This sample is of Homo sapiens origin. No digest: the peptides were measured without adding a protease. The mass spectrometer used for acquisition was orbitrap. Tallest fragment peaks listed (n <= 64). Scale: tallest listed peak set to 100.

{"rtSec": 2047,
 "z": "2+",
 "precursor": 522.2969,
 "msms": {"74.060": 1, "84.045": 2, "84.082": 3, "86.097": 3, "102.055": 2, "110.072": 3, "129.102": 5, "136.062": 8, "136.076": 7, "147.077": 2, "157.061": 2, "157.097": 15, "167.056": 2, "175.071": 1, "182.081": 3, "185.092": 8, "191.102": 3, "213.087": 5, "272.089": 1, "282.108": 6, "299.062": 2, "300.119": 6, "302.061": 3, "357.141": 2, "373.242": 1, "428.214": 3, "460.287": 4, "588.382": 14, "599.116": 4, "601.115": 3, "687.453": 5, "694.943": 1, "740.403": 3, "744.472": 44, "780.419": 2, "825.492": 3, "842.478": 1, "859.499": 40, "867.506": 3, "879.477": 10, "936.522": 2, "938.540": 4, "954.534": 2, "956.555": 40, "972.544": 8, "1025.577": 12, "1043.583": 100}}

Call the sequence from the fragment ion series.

The precursor is at m/z 522.2969, its charge is 2+, and its neutral mass is 1042.579 Da.

Reading the y ions from the C-terminus, with water plus a proton (19.018) as the start:
y2 191.102: +172.084 = a gap that could be A + T
y4 460.287: +269.185 = a gap that could be L/I + R
y5 588.382: +128.095 = K
y6 687.453: +99.071 = V
y7 744.472: +57.019 = G
y8 859.499: +115.027 = D
y9 956.555: +97.056 = P
Final y -> MH+: 87.03 = S

Beginning at a proton (1.007), read the b ions from the N-terminus:
b2 185.092: +184.085 = a gap that could be P + S
b3 300.119: +115.027 = D
b4 357.141: +57.022 = G
b 740.403: +383.262 = an unread stretch
b 954.534: +214.131 = a gap that could be L/I + T
From: last b ion; to: whole peptide (MH+ - H2O); difference: 71.04 = A

Between the cleavages of b 740.403 and y 460.287, by the precursor mass: 156.10 = R
Between the cleavages of b 740.403 and y 191.102, by the precursor mass: 113.09 = L/I
Between the cleavages of b 954.534 and y 191.102, by the precursor mass: 101.04 = T

Sequence matched: SPDGVKRITA (theoretical mass 1042.577 Da). Note that the steps do not separate L from I.

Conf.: firm, 99%
Fragment ions:
ion	m/z
p	1043.583
y7	744.472
y8	859.499
y9	956.555
a2	157.097
y5	588.382
b2	185.092
b3-H2O	282.108
b3	300.119
y6	687.453
internal PD	213.087
y9-H2O	938.540
y4	460.287
imm. K-NH3	84.082
imm. L/I	86.097
y2	191.102
b7	740.403
b9	954.534
b4	357.141
b9-H2O	936.522
imm. T	74.060
y8-NH3	842.478